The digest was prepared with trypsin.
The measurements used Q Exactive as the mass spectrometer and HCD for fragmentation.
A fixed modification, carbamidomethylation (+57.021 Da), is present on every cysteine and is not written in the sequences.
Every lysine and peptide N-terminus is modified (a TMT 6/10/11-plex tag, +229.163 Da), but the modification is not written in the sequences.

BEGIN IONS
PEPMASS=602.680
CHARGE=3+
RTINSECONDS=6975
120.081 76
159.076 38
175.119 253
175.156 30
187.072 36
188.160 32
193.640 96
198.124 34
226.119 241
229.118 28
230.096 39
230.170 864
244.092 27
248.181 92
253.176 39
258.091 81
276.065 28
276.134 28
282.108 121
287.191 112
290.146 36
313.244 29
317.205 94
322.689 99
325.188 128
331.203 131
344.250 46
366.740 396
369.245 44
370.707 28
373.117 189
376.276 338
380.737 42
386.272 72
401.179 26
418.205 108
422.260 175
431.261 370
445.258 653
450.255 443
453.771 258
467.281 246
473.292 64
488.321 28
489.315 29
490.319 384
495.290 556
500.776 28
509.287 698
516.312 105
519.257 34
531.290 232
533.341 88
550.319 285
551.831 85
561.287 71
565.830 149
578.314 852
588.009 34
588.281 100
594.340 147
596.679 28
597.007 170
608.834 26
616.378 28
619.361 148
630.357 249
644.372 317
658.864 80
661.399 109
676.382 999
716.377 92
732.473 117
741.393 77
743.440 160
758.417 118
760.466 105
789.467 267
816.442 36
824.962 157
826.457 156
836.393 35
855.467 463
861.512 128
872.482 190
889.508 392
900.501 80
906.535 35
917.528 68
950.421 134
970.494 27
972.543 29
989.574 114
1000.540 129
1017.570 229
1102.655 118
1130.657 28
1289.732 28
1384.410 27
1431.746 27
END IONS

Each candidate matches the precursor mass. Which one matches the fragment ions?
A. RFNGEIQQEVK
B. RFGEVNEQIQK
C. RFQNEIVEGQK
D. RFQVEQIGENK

Answer D: RFQVEQIGENK. The b and y ions that match come to 4 for A, 6 for B, 9 for C and 21 for D.

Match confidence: 99%
Fragment assignments:
120.081	F immonium
159.076	int GE-CO
187.072	int GE
193.640	b_1++
229.118	int VE
230.170	intact tag
244.092	int EN
276.134	int FQ
322.689	b_3-NH3++
331.203	b_3++
376.276	y_1+
380.737	b_4++
386.272	b_1+
445.258	b_5++
473.292	y_2-NH3+
490.319	y_2+
500.776	b_6-NH3++
509.287	b_6++
516.312	b_2-NH3+
533.341	b_2+
565.830	b_7++
594.340	b_8++
596.679	parent-H2O+++
597.007	parent-NH3+++
619.361	y_3+
644.372	b_3-NH3+
658.864	b_9++
661.399	b_3+
676.382	y_4+
732.473	a_4+
743.440	b_4-NH3+
760.466	b_4+
789.467	y_5+
861.512	a_5+
872.482	b_5-NH3+
889.508	b_5+
900.501	y_6-NH3+
917.528	y_6+
989.574	a_6+
1000.540	b_6-NH3+
1017.570	b_6+
1102.655	a_7+
1130.657	b_7+